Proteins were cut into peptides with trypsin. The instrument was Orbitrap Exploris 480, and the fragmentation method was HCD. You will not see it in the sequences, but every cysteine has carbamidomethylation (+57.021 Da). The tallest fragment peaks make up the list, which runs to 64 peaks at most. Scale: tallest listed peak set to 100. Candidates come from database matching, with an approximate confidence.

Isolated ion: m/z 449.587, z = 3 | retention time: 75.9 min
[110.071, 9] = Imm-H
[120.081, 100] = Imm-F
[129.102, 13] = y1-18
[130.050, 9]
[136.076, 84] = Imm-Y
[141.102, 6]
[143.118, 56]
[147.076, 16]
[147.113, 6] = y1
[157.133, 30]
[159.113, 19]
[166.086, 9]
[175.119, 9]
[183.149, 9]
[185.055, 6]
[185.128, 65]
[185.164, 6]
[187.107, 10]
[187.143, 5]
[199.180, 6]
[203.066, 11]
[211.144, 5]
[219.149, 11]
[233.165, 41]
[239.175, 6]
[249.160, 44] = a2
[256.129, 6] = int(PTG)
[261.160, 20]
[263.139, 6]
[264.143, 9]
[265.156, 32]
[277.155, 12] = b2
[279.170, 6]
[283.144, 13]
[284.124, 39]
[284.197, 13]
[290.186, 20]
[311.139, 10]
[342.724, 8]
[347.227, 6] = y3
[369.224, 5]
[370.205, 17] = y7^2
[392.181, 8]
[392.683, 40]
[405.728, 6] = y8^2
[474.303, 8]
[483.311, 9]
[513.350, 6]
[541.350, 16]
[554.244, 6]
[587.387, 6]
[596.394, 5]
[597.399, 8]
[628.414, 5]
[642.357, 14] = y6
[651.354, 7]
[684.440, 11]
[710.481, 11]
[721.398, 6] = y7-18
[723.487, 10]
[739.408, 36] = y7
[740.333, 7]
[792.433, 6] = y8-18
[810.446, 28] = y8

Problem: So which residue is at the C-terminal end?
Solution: K, lysine.

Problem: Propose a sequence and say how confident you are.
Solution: LYFIAPTGHSLK
Conf.: 0.99

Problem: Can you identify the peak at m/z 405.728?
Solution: The peak at m/z 405.728 comes from y8^2, that is, the last 8 residues (APTGHSLK), charge 2+.

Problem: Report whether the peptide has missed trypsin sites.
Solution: No.

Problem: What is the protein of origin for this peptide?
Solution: Septin-6 (SEPTIN6, Q3SZN0), residues 152 to 163 (not unique: other genes encoding it, 1).